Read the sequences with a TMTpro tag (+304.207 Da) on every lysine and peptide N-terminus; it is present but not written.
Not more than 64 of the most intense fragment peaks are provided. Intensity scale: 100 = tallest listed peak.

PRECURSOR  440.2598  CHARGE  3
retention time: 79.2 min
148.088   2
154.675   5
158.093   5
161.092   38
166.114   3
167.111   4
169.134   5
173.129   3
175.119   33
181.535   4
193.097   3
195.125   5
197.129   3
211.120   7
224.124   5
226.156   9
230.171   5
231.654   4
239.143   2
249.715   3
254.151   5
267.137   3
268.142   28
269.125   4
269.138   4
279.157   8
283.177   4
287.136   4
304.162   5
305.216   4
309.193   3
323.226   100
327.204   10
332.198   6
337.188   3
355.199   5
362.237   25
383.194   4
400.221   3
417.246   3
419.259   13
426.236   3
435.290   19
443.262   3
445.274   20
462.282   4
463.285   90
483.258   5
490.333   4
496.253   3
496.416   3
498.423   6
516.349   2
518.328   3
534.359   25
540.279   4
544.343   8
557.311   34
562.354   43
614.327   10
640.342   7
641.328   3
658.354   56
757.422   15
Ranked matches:
  GTVVTGT[Dehydrated]LER | 0.90
Theoretical neutral mass: 1317.7577 Da
Error: -0.1 ppm
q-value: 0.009
Protein match: Elongation factor Tu, mitochondrial (Tufm, Q8BFR5)
Location: 272-281
Order not shown by the fragments: G6-T7
Fragment ions:
148.088   2 = unassigned
154.675   5 = unassigned
158.093   5 = y1-NH3
161.092   38 = unassigned
166.114   3 = unassigned
167.111   4 = unassigned
169.134   5 = internal-T[Dehydrated]L-CO
173.129   3 = unassigned
175.119   33 = y1
181.535   4 = unassigned
193.097   3 = unassigned
195.125   5 = unassigned
197.129   3 = internal-T[Dehydrated]L
211.120   7 = unassigned
224.124   5 = unassigned
226.156   9 = unassigned
230.171   5 = unassigned
231.654   4 = unassigned
239.143   2 = unassigned
249.715   3 = unassigned
254.151   5 = internal-GT[Dehydrated]L
267.137   3 = unassigned
268.142   28 = unassigned
269.125   4 = unassigned
269.138   4 = unassigned
279.157   8 = y5 2+
283.177   4 = unassigned
287.136   4 = y2-NH3
304.162   5 = y2
305.216   4 = tag ion
309.193   3 = unassigned
323.226   100 = unassigned
327.204   10 = unassigned
332.198   6 = unassigned
337.188   3 = unassigned
355.199   5 = internal-TGT[Dehydrated]L
362.237   25 = b1
383.194   4 = internal-GT[Dehydrated]LE
400.221   3 = y3-NH3
417.246   3 = y3
419.259   13 = unassigned
426.236   3 = unassigned
435.290   19 = a2
443.262   3 = unassigned
445.274   20 = b2-H2O
462.282   4 = unassigned
463.285   90 = b2
483.258   5 = y4-NH3
490.333   4 = unassigned
496.253   3 = unassigned
496.416   3 = unassigned
498.423   6 = unassigned
516.349   2 = unassigned
518.328   3 = unassigned
534.359   25 = a3
540.279   4 = y5-NH3
544.343   8 = b3-H2O
557.311   34 = y5
562.354   43 = b3
614.327   10 = unassigned
640.342   7 = y6-H2O
641.328   3 = y6-NH3
658.354   56 = y6
757.422   15 = y7

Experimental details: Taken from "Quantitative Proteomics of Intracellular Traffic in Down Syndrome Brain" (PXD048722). Species: Mus musculus. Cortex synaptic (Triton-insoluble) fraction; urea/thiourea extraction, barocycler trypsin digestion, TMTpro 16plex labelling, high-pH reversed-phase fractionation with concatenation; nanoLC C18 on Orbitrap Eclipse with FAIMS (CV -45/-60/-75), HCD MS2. The sample: strain: Ts65Dn x B6C3F1 offspring; material: cerebral cortex synaptic fraction; extract: Triton-insoluble synaptic fraction. Protease used: trypsin.